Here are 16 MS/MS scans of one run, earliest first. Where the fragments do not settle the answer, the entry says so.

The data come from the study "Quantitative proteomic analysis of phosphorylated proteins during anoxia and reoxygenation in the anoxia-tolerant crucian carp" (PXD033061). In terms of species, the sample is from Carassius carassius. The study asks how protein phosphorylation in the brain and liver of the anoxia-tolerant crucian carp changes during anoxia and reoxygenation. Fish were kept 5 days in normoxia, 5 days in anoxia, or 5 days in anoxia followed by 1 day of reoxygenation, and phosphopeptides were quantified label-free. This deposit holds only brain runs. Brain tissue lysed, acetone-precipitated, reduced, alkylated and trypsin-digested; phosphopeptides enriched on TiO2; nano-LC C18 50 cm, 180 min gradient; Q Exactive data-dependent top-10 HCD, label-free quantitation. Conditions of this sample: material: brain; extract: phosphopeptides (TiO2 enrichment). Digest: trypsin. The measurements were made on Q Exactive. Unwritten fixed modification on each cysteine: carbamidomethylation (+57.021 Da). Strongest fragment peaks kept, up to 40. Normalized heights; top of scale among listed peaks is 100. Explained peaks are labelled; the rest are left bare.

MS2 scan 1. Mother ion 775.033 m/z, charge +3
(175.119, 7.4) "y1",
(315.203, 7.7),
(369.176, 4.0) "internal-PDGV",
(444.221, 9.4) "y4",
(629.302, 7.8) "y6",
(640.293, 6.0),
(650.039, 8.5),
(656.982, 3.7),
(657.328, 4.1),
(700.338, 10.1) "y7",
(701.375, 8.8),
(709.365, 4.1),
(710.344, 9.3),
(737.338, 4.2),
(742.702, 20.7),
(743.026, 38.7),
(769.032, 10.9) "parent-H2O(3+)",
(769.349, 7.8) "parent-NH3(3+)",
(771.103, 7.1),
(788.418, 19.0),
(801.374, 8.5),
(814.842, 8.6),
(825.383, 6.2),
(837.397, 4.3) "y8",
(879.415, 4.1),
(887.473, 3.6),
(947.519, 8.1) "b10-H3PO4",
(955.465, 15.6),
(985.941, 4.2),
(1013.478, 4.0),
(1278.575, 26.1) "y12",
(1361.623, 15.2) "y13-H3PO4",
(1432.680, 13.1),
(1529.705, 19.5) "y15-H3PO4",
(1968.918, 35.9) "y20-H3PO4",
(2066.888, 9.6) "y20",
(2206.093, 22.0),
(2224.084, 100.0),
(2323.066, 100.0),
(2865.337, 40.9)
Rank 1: KKPDGVAPAT(ph)PNTEHAGQPGDR
Probability: 0.85
Alternative assignments: other - 0.15
Chemical formula: C94H152N31O36P | Stretches of unproven order: P3-T10, P11-E14, G17-Q18, P19-D21

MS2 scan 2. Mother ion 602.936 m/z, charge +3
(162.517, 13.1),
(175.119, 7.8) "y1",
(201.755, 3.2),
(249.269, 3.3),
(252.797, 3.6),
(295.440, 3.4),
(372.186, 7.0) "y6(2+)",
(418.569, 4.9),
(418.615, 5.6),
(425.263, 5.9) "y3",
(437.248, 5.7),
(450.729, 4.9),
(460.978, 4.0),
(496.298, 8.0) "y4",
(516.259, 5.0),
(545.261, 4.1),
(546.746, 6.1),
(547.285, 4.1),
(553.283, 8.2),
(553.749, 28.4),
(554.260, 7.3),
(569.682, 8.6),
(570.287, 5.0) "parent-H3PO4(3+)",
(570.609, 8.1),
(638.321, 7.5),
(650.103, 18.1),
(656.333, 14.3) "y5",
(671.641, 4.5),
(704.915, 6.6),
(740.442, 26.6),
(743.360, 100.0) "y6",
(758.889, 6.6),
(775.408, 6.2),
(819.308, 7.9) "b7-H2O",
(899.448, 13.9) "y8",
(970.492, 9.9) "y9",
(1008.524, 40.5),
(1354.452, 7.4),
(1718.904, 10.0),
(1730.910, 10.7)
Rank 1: ADRS(ph)PETAGVSCAHIR
Probability: 0.85
Alternative assignments: other - 0.15
Chemical formula: C69H116N25O28PS | Stretches of unproven order: A1-T7, G9-V10, H14-I15

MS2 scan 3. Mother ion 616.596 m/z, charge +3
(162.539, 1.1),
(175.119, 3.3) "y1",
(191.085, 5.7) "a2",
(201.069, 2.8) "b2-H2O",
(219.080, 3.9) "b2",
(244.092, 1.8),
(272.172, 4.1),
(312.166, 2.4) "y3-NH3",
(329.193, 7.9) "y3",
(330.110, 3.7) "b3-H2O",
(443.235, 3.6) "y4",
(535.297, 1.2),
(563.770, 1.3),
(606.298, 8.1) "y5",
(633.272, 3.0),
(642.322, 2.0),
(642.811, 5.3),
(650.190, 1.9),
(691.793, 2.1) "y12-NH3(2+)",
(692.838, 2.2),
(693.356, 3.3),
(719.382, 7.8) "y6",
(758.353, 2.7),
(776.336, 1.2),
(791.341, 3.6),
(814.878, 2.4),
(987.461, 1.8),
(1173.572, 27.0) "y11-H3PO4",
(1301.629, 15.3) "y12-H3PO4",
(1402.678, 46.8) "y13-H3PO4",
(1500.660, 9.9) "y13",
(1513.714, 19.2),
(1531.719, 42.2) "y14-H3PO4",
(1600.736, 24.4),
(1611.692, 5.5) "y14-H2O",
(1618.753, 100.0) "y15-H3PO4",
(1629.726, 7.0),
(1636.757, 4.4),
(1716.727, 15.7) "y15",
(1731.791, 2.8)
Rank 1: MSETQGS(ph)RGDIYNPGR
Probability: 0.85
Alternative assignments: MSET(ph)QGSRGDIYNPGR - 0.10
Chemical formula: C71H115N24O30PS | Stretches of unproven order: T4-D10, P14-G15

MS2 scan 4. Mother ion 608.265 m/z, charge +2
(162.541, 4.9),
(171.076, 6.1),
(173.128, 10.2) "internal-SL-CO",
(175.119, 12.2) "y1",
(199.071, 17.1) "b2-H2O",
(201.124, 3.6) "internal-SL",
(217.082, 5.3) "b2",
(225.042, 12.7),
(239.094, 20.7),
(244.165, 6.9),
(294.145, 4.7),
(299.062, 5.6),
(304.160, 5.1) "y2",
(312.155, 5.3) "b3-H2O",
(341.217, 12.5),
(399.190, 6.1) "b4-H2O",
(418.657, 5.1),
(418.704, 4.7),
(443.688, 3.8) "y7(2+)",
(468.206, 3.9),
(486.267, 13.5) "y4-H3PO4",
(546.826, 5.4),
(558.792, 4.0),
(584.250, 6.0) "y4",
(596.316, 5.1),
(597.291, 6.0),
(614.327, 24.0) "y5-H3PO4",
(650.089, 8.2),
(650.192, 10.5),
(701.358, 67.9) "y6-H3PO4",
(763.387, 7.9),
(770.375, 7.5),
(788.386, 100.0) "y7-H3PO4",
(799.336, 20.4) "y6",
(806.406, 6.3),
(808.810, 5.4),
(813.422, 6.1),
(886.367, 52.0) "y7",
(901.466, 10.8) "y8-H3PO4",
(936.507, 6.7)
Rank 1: ESLSSQS(ph)LER
Probability: 0.99
Alternative assignments: none in contention
Chemical formula: C45H79N14O23P | Stretches of unproven order: E1-S2, S5-Q6, S7-L8

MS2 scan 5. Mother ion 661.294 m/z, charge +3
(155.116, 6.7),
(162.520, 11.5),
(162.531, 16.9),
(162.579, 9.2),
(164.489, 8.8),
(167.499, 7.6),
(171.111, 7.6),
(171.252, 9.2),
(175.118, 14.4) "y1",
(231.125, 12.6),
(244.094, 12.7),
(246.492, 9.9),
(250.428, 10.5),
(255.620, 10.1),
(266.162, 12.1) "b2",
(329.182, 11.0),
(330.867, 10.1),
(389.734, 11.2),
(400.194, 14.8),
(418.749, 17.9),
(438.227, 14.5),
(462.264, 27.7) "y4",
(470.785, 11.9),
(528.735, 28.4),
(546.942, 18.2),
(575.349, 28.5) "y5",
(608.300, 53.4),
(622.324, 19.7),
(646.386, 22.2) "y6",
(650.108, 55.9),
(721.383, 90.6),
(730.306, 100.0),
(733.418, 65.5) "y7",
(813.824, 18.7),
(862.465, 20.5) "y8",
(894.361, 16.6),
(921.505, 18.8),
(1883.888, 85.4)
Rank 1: KHPMS(ph)TDDQESALSSLR
Probability: 0.65
Alternative assignments: KHPMST(ph)DDQESALSSLR - 0.30

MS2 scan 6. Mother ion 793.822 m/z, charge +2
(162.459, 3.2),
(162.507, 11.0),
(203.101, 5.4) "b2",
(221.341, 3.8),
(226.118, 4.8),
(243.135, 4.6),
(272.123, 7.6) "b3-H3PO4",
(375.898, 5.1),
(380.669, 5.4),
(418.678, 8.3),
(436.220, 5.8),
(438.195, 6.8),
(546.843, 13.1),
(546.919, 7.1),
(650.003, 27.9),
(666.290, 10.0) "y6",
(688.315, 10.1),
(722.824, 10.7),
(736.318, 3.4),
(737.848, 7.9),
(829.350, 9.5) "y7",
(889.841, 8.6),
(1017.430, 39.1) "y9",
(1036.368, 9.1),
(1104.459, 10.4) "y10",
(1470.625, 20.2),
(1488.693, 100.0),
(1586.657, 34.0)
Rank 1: TTS(ph)LSSTYSMEGSR
Probability: 0.80
Alternative assignments: T(ph)TSLSSTYSMEGSR - 0.05; other - 0.15

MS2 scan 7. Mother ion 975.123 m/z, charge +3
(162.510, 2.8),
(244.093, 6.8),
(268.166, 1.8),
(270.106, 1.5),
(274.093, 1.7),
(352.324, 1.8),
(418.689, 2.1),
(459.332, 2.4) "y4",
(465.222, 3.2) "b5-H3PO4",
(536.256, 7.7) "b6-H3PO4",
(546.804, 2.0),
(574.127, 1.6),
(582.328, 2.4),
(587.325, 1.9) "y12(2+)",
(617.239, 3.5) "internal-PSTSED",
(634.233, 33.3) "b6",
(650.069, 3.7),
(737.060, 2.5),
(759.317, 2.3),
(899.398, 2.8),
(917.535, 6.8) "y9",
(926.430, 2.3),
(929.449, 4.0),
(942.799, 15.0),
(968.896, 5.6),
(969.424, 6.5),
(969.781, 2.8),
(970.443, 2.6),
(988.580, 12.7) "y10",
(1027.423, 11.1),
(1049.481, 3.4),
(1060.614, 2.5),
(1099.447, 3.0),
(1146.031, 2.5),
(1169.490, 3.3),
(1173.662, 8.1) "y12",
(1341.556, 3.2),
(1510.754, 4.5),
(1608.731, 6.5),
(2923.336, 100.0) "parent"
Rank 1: (pyro)-QRGS(ph)AAPSTSEDAAADTANAAGQSSVALKK
Probability: 0.55
Alternative assignments: other - 0.45

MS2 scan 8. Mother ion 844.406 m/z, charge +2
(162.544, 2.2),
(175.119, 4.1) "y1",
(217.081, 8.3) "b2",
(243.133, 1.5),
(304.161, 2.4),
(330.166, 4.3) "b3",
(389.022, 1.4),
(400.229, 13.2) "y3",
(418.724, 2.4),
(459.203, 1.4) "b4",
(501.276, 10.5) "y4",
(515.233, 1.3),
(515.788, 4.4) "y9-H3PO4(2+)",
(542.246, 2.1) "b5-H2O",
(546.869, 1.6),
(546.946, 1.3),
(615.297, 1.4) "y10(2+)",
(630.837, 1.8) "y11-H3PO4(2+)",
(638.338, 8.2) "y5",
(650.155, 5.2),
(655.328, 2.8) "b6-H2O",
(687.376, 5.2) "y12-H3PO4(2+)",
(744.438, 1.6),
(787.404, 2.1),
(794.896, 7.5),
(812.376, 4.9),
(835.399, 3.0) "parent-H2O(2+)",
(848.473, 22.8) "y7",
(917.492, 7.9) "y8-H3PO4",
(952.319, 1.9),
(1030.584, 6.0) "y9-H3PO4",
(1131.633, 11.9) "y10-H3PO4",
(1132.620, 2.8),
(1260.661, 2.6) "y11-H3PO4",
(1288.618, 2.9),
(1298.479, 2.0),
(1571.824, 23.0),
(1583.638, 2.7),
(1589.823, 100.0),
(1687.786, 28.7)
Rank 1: SELETLS(ph)PIHTPQR
Probability: 0.99
Alternative assignments: none in contention
Chemical formula: C69H115N20O27P | Stretches of unproven order: S1-E2, T5-S7, P8-I9, P12-Q13

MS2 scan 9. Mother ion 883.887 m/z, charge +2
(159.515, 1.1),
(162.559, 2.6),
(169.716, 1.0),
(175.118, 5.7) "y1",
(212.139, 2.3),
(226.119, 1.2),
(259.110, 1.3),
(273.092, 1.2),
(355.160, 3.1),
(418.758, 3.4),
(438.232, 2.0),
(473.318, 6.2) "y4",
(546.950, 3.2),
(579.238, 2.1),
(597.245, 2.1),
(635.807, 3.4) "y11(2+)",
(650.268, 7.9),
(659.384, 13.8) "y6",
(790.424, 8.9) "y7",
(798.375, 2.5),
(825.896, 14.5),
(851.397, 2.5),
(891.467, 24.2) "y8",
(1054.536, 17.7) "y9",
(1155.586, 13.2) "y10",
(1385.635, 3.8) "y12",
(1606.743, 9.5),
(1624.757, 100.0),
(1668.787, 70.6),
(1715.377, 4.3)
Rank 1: T(ph)SLDDTYTMGEGLKR
Probability: 0.55
Alternative assignments: TS(ph)LDDTYTMGEGIKR - 0.25; T(ph)SLDDTYTMGEGIKR - 0.20

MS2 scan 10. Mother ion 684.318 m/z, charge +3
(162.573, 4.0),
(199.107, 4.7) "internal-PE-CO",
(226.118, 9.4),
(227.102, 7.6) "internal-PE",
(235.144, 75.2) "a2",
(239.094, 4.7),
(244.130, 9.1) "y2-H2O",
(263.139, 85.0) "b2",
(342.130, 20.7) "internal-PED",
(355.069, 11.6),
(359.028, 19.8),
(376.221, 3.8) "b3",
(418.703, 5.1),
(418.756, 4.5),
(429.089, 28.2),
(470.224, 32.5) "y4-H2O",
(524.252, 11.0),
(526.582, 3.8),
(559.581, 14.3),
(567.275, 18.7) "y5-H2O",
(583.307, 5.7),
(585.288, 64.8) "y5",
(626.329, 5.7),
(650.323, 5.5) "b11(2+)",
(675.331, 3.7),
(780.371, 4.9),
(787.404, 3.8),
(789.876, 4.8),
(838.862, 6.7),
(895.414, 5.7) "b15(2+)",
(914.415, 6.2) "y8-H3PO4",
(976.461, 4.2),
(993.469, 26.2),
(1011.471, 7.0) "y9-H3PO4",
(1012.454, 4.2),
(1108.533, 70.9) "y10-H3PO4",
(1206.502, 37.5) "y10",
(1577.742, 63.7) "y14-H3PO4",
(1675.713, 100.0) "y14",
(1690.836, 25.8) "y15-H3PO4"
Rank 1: VYLPEDKPPPYS(ph)PPEDK
Probability: 0.99
Alternative assignments: none in contention
Chemical formula: C92H136N19O32P | Stretches of unproven order: V1-Y2, P4-K7, P8-Y11, P13-E15, D16-K17

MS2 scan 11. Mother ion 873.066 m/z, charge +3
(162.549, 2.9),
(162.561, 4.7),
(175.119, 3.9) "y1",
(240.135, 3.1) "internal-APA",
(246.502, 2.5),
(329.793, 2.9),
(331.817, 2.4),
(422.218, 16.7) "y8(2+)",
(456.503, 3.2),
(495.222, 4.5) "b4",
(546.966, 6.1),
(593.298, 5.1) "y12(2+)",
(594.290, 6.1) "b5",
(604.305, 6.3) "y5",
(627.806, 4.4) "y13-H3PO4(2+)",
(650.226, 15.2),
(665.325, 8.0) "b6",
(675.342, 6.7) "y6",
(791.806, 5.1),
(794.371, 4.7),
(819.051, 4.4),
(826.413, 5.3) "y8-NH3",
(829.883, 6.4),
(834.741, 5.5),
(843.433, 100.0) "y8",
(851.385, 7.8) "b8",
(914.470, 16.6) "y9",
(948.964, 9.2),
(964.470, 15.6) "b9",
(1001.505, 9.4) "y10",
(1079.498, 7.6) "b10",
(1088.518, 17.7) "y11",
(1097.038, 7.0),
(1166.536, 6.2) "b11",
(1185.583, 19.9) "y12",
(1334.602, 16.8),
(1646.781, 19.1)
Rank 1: EIHDVAGEIDSVS(ph)PSSAPAASVENR
Probability: 0.98
Alternative assignments: none in contention
Chemical formula: C105H170N31O45P | Stretches of unproven order: E1-D4, G7-E8, V12-S13, P18-A19, S21-N24

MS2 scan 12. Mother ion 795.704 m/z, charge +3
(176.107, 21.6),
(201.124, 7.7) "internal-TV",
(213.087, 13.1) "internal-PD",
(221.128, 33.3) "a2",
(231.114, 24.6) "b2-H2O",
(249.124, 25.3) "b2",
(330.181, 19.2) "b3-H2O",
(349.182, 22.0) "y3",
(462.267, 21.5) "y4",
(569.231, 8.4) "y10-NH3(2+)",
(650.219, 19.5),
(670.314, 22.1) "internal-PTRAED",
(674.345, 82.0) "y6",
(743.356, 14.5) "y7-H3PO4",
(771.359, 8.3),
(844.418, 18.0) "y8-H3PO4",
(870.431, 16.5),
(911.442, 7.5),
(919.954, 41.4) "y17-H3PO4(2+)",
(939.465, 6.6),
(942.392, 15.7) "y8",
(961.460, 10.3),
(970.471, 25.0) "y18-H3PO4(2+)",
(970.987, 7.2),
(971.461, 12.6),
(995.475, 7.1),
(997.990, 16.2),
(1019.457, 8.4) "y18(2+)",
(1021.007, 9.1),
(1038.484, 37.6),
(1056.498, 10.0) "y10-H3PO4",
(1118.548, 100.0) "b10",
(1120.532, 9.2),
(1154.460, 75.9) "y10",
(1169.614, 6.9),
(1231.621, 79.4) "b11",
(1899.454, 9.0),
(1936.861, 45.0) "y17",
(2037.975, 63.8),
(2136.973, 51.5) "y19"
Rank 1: FTVTPTRAEDLPDTS(ph)PDISSR
Probability: 0.95
Alternative assignments: none in contention
Chemical formula: C98H158N27O40P | Stretches of unproven order: F1-T2, P5-D10, P12-D13, T14-S15, P16-D17, S19-R21

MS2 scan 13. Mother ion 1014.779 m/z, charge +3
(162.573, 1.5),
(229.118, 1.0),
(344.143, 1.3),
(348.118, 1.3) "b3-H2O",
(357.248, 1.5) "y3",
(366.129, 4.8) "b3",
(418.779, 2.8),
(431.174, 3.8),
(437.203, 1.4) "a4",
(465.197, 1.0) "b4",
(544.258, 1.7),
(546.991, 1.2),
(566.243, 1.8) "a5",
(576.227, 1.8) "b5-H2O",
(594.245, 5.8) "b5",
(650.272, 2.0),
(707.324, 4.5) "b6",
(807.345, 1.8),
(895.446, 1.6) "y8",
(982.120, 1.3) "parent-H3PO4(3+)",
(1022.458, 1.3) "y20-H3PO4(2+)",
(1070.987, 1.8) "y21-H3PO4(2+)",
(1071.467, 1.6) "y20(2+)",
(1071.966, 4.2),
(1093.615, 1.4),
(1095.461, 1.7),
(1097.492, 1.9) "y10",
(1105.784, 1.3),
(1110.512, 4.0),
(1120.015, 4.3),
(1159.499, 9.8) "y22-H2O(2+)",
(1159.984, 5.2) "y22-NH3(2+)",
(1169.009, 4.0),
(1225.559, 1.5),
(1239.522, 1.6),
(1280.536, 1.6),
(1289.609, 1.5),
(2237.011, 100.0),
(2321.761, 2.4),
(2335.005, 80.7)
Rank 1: YSDVEIPPSATGYSYAEDSDSGARS(ph)PLK
Probability: 0.70
Alternative assignments: YSDVEIPPSATGYSYAEDSDS(ph)GARSPLK - 0.15

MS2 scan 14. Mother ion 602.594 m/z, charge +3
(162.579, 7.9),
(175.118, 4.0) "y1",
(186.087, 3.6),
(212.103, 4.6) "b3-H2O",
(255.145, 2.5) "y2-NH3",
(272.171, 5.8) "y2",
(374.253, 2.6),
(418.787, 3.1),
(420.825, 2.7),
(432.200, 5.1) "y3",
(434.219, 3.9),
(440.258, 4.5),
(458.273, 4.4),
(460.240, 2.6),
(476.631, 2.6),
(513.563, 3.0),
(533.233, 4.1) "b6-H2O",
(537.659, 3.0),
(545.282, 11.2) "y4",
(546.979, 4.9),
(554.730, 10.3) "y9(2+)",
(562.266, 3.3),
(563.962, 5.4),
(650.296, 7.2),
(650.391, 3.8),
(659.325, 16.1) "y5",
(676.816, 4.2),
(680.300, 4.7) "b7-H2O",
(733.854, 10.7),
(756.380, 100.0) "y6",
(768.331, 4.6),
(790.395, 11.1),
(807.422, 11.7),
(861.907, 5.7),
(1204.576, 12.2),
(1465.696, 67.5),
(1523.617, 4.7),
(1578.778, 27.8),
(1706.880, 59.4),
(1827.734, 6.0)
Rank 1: AASFSSFS(ph)GQPNICPR
Probability: 0.65
Alternative assignments: AASFSS(ph)FSGQPNICPR - 0.10; AAS(ph)FSSFSGQPNICPR - 0.10; AASFS(ph)SFSGQPNICPR - 0.05

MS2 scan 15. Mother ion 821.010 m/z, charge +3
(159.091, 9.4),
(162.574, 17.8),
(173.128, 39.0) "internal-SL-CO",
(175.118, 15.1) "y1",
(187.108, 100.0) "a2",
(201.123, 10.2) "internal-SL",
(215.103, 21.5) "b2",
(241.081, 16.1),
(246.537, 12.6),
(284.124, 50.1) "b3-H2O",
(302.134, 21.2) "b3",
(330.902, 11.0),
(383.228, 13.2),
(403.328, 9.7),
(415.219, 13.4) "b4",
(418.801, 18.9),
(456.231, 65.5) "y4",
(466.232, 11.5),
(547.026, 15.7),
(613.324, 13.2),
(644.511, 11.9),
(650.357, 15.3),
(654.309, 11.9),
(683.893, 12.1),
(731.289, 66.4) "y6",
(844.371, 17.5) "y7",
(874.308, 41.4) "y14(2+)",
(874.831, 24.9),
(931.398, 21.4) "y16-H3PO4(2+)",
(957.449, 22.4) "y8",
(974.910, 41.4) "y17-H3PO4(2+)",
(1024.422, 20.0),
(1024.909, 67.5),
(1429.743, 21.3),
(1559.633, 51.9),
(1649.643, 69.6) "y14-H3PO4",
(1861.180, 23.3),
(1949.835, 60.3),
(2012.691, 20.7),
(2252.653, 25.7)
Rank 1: DVSLSLVSSCS(ph)CELLCDGSHR
Probability: 0.55
Alternative assignments: DVSLSLVSS(ph)CSCELLCDGSHR - 0.35; DVSLSLVS(ph)SCSCELLCDGSHR - 0.10

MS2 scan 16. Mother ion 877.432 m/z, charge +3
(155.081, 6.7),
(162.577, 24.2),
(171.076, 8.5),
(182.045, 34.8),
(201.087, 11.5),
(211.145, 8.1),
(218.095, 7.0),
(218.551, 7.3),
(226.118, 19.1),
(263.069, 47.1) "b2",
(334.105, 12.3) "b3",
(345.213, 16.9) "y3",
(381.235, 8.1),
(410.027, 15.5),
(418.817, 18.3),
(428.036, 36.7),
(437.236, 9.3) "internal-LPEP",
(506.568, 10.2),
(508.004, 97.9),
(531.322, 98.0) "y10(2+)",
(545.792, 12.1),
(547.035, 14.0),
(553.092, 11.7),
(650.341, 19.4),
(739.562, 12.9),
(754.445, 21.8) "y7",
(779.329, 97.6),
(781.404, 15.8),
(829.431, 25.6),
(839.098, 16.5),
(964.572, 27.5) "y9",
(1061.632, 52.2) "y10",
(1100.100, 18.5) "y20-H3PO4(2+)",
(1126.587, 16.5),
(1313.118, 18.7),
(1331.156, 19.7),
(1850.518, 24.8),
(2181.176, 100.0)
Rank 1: DM(ox)ATS(ph)TEELRLPEPPLPAIQPTK
Probability: 0.45
Alternative assignments: DM(ox)ATST(ph)EELRLPEPPLPAIQPTK - 0.30; DM(ox)AT(ph)STEELRLPEPPLPAIQPTK - 0.15